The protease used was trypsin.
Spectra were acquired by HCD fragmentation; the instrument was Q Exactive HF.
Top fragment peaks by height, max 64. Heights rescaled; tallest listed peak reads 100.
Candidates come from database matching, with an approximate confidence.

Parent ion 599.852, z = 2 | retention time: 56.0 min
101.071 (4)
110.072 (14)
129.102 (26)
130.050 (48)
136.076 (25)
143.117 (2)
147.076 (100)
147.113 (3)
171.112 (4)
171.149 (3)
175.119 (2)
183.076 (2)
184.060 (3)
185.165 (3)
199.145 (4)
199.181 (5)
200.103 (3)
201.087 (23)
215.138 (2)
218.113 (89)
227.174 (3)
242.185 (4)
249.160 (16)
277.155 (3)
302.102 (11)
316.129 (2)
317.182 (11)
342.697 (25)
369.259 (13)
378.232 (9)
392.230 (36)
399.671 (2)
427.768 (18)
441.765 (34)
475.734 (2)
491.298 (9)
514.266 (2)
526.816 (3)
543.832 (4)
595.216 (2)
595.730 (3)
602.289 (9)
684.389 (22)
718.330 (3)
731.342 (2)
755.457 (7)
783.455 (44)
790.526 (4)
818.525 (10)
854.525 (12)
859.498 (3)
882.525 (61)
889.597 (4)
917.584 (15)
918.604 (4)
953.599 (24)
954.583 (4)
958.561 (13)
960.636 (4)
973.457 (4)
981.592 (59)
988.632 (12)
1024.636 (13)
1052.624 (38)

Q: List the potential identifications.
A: VLRPAM[+15.9949]VVVAQ
Estimated confidence: almost certain

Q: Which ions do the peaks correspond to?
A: 101.071 imm Q; 130.050 y1-NH3; 143.117 internal-VA-CO; 147.076 y1; 171.112 internal-VA; 171.149 internal-VV-CO; 185.165 a2; 199.145 internal-VV; 200.103 y2-H2O; 201.087 y2-NH3; 218.113 y2; 317.182 y3; 342.697 b6(2+); 369.259 b3; 392.230 b7(2+); 441.765 b8(2+); 491.298 b9(2+); 514.266 internal-PAM[+15.9949]VV; 526.816 b10(2+); 684.389 b6; 755.457 a7; 783.455 b7; 818.525 b8-CH4SO; 854.525 a8; 882.525 b8; 953.599 a9; 981.592 b9; 988.632 b10-CH4SO; 1024.636 a10; 1052.624 b10

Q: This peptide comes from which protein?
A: Protein GrpE (grpE, A0A3Q8CDB9, Liquorilactobacillus nagelii), residues 187 to 197 (other genes whose proteins hold it: 1).

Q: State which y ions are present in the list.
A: y1, y2 and y3.